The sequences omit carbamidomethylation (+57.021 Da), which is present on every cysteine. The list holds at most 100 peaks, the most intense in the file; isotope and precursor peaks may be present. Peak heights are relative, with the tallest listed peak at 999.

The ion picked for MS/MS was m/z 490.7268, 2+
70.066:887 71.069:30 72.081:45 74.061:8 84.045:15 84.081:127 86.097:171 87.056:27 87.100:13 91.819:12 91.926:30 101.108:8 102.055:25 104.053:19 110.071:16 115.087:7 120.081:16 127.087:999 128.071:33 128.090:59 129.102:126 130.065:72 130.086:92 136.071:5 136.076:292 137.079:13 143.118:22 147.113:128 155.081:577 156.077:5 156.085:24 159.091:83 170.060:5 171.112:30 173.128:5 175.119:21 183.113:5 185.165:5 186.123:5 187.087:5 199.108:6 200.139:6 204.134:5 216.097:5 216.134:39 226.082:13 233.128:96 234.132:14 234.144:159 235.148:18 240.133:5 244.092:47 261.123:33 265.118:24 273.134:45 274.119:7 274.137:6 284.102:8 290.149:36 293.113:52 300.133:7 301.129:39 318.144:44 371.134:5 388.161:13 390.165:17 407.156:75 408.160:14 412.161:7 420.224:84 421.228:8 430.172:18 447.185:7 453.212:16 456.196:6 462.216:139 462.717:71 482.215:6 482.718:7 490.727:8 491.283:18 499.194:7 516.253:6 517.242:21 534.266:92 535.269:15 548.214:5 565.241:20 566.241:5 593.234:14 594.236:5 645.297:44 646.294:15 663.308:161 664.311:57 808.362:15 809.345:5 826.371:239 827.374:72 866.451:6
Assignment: GPYENWSK
Match confidence: firm
PTMs: none | Monoisotopic mass: 979.4399 Da | Precursor error: -0.9 ppm | Intensity explained: 89% | Backbone bonds with an ion: 7 of 7 | Taxon: Coprothermobacter proteolyticus | Order not fixed by the main ion series: none
Assignments: a2 (127.087), immonium P (70.066), b2 (155.081), immonium Y (136.076), y6 (826.371), y5 (663.308), y2 (234.144), y7^2 (462.216), y1 (147.113), immonium K-17 (84.081), y1-18 (129.102), internal PY-28 (233.128), y4 (534.266), y1-17 (130.086), y3 (420.224), immonium W (159.091), internal YEN (407.156), y6+i (827.374), y7^2+i (462.717), a2+i (128.090), y5+i (664.311), internal YE (293.113), internal EN (244.092), internal NW-28 (273.134), b3 (318.144), y5-18 (645.297), internal NW (301.129), y2-18 (216.134), a3 (290.149), internal PY (261.123), immonium P+i (71.069), immonium N (87.056), immonium E (102.055), b2+i (156.085), internal YE-28 (265.118), y4-17 (517.242), y2+i (235.148), internal ENW (430.172), internal PYE (390.165), y7-18^2 (453.212), y6-18 (808.362), y4+i (535.269), immonium E-18 (84.045), internal YENW (593.234), internal PY-28+i (234.132), internal YEN+i (408.160), internal NWS (388.161), internal EN-18 (226.082), immonium Y+i (137.079), immonium K (101.108), y3+i (421.228), p^2 (490.727), internal ENW-18 (412.161), internal WS (274.119), b3-18 (300.133), b4 (447.185), y4-18 (516.253), internal NW-28+i (274.137), p-17^2 (482.215), y6-17 (809.345), internal YENW+i (594.236), internal EN-28 (216.097)

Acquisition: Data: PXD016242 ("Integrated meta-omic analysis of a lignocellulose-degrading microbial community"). Conditions of this sample: organism: SEM1b microbial consortium (Ruminiclostridium thermocellum, Coprothermobacter proteolyticus, Methanothermobacter thermautotrophicus and others); material: cells from culture; medium: spruce cellulose medium; time: 13 h. Proteins were digested with trypsin. Instrument: Q Exactive (fragmentation by HCD).